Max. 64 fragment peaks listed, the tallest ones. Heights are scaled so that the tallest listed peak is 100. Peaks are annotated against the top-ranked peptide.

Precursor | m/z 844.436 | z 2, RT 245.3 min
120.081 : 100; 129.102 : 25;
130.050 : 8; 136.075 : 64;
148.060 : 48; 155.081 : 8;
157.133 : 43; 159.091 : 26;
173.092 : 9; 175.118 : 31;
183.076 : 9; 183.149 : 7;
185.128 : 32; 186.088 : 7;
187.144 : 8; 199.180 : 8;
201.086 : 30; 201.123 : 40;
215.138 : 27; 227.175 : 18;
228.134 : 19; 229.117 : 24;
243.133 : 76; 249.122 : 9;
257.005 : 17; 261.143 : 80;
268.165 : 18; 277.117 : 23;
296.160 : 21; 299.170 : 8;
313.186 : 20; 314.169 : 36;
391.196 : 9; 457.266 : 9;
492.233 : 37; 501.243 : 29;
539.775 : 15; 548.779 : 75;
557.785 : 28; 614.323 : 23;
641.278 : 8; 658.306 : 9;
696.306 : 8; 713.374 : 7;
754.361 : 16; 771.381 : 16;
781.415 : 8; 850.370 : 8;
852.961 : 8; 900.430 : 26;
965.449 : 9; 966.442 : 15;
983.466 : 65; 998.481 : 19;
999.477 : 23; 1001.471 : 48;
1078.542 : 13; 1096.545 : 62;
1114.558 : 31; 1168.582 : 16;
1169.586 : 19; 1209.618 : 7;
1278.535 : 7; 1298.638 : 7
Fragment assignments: 148.060: y1 +E, 261.143: y2 +I, 313.186: b3 +QAL, 658.306: b6 +SEE, 771.381: b7 +L, 900.430: b8 +E, 1001.471: b9 +T, 1114.558: b10 +L, 130.050: y1-H2O, 243.133: y2-H2O, 314.169: y3-H2O, 183.076: b2-NH3, 296.160: b3-NH3, 641.278: b6-NH3, 754.361: b7-NH3, 983.466: b9-H2O, 1096.545: b10-H2O, 1209.618: b11-H2O, 457.266: internal-LETL
Suggested sequence: QALSEELETLIEAIE, 99%
Mods: none
Chemical formula: C73H122N16O29
Theoretical neutral mass: 1686.8564 Da
Matched intensity: 38%
Observed mass: 1686.857 Da
Residues whose order the peaks leave open: Q1-L3, S4-E6, I11-A13

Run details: Species of origin: Phormidium sp. OSCR. Recorded for this sample: material: cell pellet; treatment: 13C-bicarbonate (2% 13C); setting: stirred photobioreactor, 16:8 h light:dark. The protease used was trypsin. Setup: Q Exactive, HCD.